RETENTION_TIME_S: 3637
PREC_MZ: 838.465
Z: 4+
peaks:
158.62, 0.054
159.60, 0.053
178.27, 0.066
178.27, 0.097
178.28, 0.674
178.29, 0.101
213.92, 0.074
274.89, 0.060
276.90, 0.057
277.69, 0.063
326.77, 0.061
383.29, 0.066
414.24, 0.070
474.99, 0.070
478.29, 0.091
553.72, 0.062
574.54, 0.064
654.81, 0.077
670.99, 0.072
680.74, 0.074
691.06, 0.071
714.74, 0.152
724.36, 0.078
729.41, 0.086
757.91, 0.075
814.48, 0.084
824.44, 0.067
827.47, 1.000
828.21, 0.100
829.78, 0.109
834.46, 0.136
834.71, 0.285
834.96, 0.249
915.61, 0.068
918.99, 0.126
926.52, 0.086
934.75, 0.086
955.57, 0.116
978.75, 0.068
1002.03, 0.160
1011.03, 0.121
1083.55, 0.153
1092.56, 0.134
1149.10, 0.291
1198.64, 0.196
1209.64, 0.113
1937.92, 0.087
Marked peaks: 414.24 -> y8++; 478.29 -> y9++; 714.74 -> y20+++; 814.48 -> y15++; 827.47 -> y8; 918.99 -> b17++; 955.57 -> y9; 1002.03 -> b19-H2O++; 1011.03 -> b19++; 1083.55 -> b20-H2O++; 1092.56 -> b20++; 1149.10 -> b21++; 1198.64 -> b22++; 1209.64 -> b11
Putative peptide: [Gln->pyro-Glu]-QLVNHGHILVDGSRVDIPSYLVKPGQTIGVR, probability 90%
Mods: cyclisation to pyroglutamate on the N-terminus; Calculated monoisotopic mass: 3349.8259 Da; Explained intensity: 45%; Bonds covered: 8 of 30; Neutral mass: 3349.831 Da; Residues whose order the peaks leave open: Q1-D11, G12-D16, P18-S19, P24-R31

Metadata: Taxon: Bacillus subtilis subsp. subtilis str. 168. Sample details: strain: 168; material: cells, soluble proteome; treatment: in-cell crosslinking with DSSO; extract: crosslinked peptides enriched by cation exchange and size exclusion chromatography. Proteins were proteolysed with trypsin. MS used: Orbitrap Fusion Lumos.